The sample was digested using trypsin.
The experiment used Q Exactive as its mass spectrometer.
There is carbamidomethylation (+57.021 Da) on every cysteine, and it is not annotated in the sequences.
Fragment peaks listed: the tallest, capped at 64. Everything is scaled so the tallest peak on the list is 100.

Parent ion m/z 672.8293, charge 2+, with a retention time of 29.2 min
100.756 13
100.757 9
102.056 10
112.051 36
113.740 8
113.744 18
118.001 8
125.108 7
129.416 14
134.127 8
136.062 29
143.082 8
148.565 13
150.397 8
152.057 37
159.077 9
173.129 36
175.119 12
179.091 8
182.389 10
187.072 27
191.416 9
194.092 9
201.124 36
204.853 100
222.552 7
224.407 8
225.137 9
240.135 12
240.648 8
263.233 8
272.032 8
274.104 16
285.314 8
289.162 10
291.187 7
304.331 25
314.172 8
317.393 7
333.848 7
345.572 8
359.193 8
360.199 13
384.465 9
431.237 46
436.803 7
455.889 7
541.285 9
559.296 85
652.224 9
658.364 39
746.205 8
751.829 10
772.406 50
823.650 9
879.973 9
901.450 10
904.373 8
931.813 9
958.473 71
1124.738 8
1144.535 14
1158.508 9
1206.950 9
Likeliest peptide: LSGEGENVQAANR
Conf.: 99%
Alternatives: none
Chemical formula: C53H89N19O22; Intensity explained: 42%; Bonds covered: 10 of 12; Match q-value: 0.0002; Order not fixed by the main ion series: L1-S2, G3-E4
Fragment annotation:
100.756 13 ?
100.757 9 ?
102.056 10 imm(E)
112.051 36 ?
113.740 8 ?
113.744 18 ?
118.001 8 ?
125.108 7 ?
129.416 14 ?
134.127 8 ?
136.062 29 ?
143.082 8 ?
148.565 13 ?
150.397 8 ?
152.057 37 ?
159.077 9 ?
173.129 36 a2
175.119 12 y1
179.091 8 ?
182.389 10 ?
187.072 27 ?
191.416 9 ?
194.092 9 ?
201.124 36 b2
204.853 100 ?
222.552 7 ?
224.407 8 ?
225.137 9 ?
240.135 12 b3-H2O
240.648 8 ?
263.233 8 ?
272.032 8 ?
274.104 16 int. SGE
285.314 8 ?
289.162 10 y2
291.187 7 ?
304.331 25 ?
314.172 8 ?
317.393 7 ?
333.848 7 ?
345.572 8 ?
359.193 8 ?
360.199 13 y3
384.465 9 ?
431.237 46 y4
436.803 7 ?
455.889 7 ?
541.285 9 ?
559.296 85 y5
652.224 9 ?
658.364 39 y6
746.205 8 ?
751.829 10 ?
772.406 50 y7
823.650 9 ?
879.973 9 ?
901.450 10 y8
904.373 8 ?
931.813 9 ?
958.473 71 y9
1124.738 8 ?
1144.535 14 y11
1158.508 9 ?
1206.950 9 ?